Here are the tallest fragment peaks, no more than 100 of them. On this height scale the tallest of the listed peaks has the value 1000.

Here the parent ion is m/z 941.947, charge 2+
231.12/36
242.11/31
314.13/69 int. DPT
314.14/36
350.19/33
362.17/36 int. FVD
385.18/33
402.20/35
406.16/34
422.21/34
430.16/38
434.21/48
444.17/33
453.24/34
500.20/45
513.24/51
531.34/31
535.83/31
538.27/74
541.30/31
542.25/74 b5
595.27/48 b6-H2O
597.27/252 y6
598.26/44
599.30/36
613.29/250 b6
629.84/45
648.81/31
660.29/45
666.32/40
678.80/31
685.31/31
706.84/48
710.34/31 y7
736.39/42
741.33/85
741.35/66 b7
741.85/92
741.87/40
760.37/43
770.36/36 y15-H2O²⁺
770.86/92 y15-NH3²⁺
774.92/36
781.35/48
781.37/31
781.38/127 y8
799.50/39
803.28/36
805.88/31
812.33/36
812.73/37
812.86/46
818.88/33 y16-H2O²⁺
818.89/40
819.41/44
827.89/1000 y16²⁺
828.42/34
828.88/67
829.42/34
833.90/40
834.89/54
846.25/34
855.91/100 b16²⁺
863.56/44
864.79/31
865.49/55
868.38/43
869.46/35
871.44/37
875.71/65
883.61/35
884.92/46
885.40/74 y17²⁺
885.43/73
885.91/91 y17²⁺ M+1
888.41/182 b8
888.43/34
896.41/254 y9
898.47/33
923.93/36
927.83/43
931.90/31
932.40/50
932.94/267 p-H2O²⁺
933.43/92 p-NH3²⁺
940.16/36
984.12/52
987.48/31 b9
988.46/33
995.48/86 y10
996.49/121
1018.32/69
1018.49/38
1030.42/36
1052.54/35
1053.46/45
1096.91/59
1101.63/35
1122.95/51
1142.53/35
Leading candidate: LDPTDAQFVDAIHTDAGP - 99%
Modifications: none
Share of listed intensity explained: 49%
Bond coverage: 11 of 17
Source protein: Pancreatic triacylglycerol lipase (Pnlip, Q6P8U6)
Location: 208-225
Species: Mus musculus

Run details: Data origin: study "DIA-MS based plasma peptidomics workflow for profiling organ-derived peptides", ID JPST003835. The sample originates from Mus musculus. Conditions of this sample: material: pancreas; extract: endogenous peptide extract. Proteolytic digestion was not part of the sample preparation. Instrument for these spectra: timsTOF HT.